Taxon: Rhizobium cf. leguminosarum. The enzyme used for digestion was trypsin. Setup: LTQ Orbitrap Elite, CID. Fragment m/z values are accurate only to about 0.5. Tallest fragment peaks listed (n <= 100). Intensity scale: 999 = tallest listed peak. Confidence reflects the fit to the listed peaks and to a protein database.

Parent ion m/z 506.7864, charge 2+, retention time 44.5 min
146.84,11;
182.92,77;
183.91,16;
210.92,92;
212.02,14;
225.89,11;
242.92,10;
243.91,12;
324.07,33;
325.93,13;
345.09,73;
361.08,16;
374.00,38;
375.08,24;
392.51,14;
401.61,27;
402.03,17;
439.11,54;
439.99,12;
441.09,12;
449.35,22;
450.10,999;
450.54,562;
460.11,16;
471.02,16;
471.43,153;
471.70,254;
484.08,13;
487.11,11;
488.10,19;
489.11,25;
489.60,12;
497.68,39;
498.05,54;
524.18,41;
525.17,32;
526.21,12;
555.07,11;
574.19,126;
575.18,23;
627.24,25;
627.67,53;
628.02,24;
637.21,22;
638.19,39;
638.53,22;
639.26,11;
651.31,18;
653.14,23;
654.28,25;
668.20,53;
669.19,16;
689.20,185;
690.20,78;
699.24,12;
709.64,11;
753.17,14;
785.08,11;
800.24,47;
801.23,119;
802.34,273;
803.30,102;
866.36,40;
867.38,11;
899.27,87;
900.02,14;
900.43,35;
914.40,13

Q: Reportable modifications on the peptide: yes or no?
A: The answer is no.

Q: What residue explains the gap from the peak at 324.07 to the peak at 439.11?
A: A difference of 115.04 is observed; it matches aspartate (D), residue mass 115.03.

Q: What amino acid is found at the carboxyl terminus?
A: Lysine [K].

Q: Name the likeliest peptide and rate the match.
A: LPLDGGDVVK, 0.99

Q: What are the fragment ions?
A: 450.10 y9++, 802.34 y8, 689.20 y7, 574.19 y6, 803.30 y8 isotope, 210.92 b2, 899.27 y9, 690.20 y7 isotope, 345.09 y3, 439.11 b4, 668.20 b7, 866.36 b9, 497.68 precursor-H2O++, 324.07 b3, 401.61 y8++, 575.18 y6 isotope, 669.19 b7 isotope, 439.99 b4 isotope, 867.38 b9 isotope

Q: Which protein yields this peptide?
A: WD40-like Beta Propeller Repeat family protein (DLJ82_0857, A0A2Z4YDW9, Rhizobium leguminosarum), residues 48 to 57 (not unique: other genes encoding it, 2).

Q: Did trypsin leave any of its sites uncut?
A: Zero missed sites.

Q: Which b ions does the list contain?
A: b2, b3, b4, b7 and b9.